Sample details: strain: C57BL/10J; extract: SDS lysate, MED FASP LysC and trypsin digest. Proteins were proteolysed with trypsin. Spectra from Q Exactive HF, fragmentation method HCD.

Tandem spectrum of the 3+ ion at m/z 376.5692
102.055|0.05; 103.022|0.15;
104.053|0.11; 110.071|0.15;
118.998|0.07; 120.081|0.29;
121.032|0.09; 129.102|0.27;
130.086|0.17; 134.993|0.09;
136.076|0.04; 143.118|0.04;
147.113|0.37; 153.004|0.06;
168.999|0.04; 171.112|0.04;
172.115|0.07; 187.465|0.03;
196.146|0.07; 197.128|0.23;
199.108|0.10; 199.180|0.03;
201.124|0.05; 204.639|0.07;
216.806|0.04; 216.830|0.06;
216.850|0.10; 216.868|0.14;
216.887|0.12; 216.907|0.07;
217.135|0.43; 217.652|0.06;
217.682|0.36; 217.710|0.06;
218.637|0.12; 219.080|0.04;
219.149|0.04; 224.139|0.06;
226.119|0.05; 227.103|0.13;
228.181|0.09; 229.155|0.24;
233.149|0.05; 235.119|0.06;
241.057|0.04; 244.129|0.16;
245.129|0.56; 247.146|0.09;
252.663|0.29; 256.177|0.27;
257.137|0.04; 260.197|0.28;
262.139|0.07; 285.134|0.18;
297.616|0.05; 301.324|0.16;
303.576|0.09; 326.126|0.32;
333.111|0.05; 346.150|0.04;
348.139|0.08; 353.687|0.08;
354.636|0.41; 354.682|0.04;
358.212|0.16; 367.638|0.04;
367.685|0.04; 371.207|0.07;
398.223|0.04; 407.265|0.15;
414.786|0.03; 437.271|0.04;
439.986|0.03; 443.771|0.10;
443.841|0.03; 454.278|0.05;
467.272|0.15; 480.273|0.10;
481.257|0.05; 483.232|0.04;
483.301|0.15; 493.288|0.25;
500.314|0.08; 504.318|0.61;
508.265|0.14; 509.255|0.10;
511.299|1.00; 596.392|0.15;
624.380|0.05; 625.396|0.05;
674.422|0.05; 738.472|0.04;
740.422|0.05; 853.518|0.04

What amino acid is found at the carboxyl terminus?
Lysine (K).

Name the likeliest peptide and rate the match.
1) RVPTGLPFIK - 99%

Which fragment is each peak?
| m/z | ion |
|---|---|
| 511.299 | b5 |
| 504.318 | y4 |
| 147.113 | y1 |
| 120.081 | b2-NH3++ |
| 252.663 | y4++ |
| 260.197 | y2 |
| 256.177 | b2 |
| 129.102 | y1-H2O |
| 493.288 | b5-H2O |
| 130.086 | y1-NH3 |
| 358.212 | int LPF |
| 483.301 | a5 |
| 407.265 | y3 |
| 218.637 | b4-H2O++ |
| 228.181 | a2 |
| 247.146 | b5-H2O++ |
| 624.380 | b6 |
| 454.278 | b4 |
| 674.422 | y6 |

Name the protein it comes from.
Protein-S-isoprenylcysteine O-methyltransferase (Icmt, Q9EQK7), residues 268 to 277.